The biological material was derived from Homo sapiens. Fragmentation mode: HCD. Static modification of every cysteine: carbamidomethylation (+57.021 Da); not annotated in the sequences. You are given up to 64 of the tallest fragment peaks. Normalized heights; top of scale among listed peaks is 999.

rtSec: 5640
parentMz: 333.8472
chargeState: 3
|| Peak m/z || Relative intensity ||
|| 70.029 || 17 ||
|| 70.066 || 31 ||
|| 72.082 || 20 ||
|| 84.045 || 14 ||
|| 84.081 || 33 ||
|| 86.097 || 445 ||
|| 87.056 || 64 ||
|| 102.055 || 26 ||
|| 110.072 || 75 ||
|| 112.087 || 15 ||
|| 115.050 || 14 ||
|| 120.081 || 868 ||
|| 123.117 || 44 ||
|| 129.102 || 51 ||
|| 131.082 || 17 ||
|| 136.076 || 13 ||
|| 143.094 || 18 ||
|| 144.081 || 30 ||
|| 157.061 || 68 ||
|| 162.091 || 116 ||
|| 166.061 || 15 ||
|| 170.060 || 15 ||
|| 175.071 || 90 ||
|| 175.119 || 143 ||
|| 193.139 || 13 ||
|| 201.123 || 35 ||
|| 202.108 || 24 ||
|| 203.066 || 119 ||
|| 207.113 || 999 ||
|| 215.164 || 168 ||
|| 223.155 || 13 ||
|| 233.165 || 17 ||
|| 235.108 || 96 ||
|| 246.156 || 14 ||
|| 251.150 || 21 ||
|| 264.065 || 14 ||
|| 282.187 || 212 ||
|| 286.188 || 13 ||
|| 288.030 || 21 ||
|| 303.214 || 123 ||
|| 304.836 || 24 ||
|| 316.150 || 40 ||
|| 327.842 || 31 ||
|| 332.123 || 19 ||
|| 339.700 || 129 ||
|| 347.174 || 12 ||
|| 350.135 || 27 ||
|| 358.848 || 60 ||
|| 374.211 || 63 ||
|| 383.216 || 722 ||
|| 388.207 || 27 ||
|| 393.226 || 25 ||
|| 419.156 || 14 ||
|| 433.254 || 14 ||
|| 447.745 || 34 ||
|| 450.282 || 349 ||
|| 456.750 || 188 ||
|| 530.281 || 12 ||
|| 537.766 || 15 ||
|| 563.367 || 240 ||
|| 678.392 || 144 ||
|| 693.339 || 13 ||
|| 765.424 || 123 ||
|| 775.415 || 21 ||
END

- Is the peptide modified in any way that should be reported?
  No, none.

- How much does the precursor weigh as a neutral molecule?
  Neutral mass: 998.520 Da; formula: (m/z − 1.00728) × 3.

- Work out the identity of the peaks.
  y1 +R = 175.119 | y2 +K = 303.214 | y3 +F = 450.282 | y4 +L = 563.367 | y4^2 = 282.187 | y5 +D = 678.392 | y5^2 = 339.700 | y6 +S = 765.424 | y6^2 = 383.216 | y7^2 +F = 456.750 | y7^3 = 304.836 | b2 +SF = 235.108 | y2-NH3 = 286.188 | y3-NH3 = 433.254 | y6-H2O^2 = 374.211 | y7-H2O^2 = 447.745 | b4-H2O = 419.156 | a2 = 207.113 | precursor-H2O^3 = 327.842 | int. SD-CO = 175.071 | int. SD = 203.066 | int. SDL = 316.150 | int. FSD-H2O = 332.123 | int. FSD = 350.135 | Imm-K-NH3 = 84.081 | Imm-L/I = 86.097 | Imm-R-NH3 = 112.087 | Imm-F = 120.081

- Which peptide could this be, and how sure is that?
  SFSDLFKR
Estimated probability: 99%
Alternatives: nothing close